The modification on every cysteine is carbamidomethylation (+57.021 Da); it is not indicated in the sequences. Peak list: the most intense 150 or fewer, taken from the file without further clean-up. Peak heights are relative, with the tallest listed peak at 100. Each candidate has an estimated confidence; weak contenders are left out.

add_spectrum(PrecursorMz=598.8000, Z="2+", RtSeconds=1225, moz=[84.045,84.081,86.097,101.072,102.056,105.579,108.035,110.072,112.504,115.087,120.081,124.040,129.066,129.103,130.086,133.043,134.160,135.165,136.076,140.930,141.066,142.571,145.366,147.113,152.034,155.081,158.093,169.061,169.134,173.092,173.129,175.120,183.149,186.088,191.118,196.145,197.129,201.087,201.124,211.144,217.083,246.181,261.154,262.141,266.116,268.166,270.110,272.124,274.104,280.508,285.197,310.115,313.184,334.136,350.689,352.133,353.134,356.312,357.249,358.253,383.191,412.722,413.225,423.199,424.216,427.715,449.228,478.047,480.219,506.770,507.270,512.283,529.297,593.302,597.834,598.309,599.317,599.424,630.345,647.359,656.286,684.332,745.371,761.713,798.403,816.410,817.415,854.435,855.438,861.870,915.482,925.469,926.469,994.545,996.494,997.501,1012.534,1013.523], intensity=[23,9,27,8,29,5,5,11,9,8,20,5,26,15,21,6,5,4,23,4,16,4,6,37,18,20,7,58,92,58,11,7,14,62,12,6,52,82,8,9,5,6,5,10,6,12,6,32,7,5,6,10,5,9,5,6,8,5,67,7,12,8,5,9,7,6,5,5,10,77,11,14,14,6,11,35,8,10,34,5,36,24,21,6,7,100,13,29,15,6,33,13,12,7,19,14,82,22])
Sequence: AEAAGLGDHIDK - 0.99
Modified residues: none | Molecular formula: C50H81N15O19 | Theoretical neutral mass: 1195.5833 Da | Mass error: +1.8 ppm | Explained intensity: 27% | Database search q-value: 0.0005 | Peptide ends: one end was not made by the enzyme | Order not fixed by the main ion series: A1-E2, G5-L6, G7-D8, H9-I10
Interpreted peaks:
b2	201.087
a2	173.092
y1	147.113
b3	272.124
imm E	102.056
y8	854.435
imm L/I	86.097
y6	684.332
imm E-H2O	84.045
y1-NH3	130.086
y1-H2O	129.103
y8 13C	855.438
y4	512.283
y9	925.469
y9 13C	926.469
imm H	110.072
int(GDH)	310.115
y2	262.141
int(LGDH)	423.199
imm K-NH3	84.081
y8^2+	427.715

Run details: Protease for the digest: trypsin. Tandem mass spectra were obtained by HCD.